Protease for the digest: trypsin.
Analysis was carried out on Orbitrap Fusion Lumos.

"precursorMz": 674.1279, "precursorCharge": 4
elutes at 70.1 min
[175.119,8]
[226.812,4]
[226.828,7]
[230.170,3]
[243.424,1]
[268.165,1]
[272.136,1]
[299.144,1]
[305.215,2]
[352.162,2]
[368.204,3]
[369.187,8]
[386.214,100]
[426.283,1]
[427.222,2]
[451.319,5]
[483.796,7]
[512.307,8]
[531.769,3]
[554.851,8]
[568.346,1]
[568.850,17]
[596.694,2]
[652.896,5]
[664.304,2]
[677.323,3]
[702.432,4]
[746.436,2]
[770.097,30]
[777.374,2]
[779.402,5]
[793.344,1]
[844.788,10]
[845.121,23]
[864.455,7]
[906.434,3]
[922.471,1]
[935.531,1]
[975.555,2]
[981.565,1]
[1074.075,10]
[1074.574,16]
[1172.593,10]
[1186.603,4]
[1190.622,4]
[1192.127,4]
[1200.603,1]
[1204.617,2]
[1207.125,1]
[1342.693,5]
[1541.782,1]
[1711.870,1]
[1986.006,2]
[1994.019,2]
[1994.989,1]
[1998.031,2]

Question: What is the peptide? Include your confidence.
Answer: [+304.2071]-NK[+304.2071]DGIPAVVERLEYDPNR (confidence 99%)

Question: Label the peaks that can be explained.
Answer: 175.119 is y1 | 386.214 is y3 | 664.304 is y5 | 793.344 is y6 | 906.434 is y7 | 531.769 is y8(2+) | 779.402 is y13(2+) | 864.455 is y15(2+) | 426.283 is b2(2+) | 483.796 is b3(2+) | 512.307 is b4(2+) | 568.850 is b5(2+) | 652.896 is b7(2+) | 702.432 is b8(2+) | 596.694 is b11(3+) | 770.097 is b15(3+) | 272.136 is y2-NH3 | 368.204 is y3-H2O | 369.187 is y3-NH3 | 268.165 is int. GIP | 305.215 is intact tag

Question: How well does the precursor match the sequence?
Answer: Computed m/z 674.1271, giving +1.2 ppm error.